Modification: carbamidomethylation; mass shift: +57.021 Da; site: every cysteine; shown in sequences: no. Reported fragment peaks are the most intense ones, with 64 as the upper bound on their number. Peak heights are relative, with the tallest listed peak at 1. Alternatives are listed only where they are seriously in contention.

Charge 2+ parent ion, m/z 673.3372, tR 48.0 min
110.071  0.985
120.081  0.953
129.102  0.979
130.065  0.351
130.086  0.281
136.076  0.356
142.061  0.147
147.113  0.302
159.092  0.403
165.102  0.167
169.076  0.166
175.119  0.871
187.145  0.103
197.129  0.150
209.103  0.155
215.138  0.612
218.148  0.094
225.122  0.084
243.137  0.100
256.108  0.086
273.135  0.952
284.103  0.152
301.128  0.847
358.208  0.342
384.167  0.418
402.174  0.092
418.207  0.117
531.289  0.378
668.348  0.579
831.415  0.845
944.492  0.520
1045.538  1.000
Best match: NWTLYHLQDR
Match confidence: confident
PTMs: none
Theoretical neutral mass: 1344.6575 Da
Intensity explained: 69%
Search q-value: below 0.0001
Measured neutral mass: 1344.660 Da
Matched peaks:
175.12 → y1
418.21 → y3
531.29 → y4
668.35 → y5
831.42 → y6
944.49 → y7
1045.54 → y8
301.13 → b2
402.17 → b3
284.10 → b2-NH3
384.17 → b3-H2O
273.14 → a2
187.15 → int(TL-CO)
197.13 → int(TL-H2O)
215.14 → int(TL)
110.07 → imm H
136.08 → imm Y
159.09 → imm W

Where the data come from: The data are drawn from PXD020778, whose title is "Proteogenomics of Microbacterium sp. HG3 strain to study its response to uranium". The analysed material came from Microbacterium sp. Sample details: strain: HG3. Enzymatic digestion was performed using trypsin. MS used: Q Exactive HF.